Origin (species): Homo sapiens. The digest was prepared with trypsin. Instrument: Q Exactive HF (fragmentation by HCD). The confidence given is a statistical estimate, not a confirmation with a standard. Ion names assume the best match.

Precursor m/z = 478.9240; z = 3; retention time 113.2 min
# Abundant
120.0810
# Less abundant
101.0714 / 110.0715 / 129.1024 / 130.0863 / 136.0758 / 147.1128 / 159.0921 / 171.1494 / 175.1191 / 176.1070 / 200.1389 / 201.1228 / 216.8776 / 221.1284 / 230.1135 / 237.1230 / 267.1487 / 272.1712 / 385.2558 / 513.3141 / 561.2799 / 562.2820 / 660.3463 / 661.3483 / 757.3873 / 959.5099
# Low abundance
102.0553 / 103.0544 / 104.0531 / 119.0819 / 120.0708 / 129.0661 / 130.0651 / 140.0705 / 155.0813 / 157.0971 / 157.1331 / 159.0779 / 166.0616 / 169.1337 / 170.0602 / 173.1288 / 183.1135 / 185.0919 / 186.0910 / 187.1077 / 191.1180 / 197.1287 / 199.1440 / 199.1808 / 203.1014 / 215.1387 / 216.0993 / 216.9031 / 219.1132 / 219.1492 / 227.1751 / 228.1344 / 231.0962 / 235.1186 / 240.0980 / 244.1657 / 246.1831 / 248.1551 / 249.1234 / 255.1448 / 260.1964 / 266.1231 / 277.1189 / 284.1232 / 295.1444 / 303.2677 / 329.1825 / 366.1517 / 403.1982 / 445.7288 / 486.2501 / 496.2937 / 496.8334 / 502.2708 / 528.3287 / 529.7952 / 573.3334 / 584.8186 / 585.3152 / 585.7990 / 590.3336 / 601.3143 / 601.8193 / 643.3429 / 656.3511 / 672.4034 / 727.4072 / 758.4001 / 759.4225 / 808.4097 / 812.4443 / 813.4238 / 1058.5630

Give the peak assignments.
- 147.1128: y1
- 260.1964: y2
- 656.3511: y5
- 812.4443: y7
- 959.5099: y8
- 529.7952: y9²⁺
- 249.1234: b2
- 129.1024: y1-H2O
- 130.0863: y1-NH3
- 502.2708: y4-NH3
- 585.3152: y10-NH3²⁺
- 221.1284: a2
- 329.1825: int(TQV)
- 101.0714: imm(Q)
- 104.0531: imm(M)
- 110.0715: imm(H)
- 120.0810: imm(F)

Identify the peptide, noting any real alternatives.
FTQVFGVHQMLK (confident)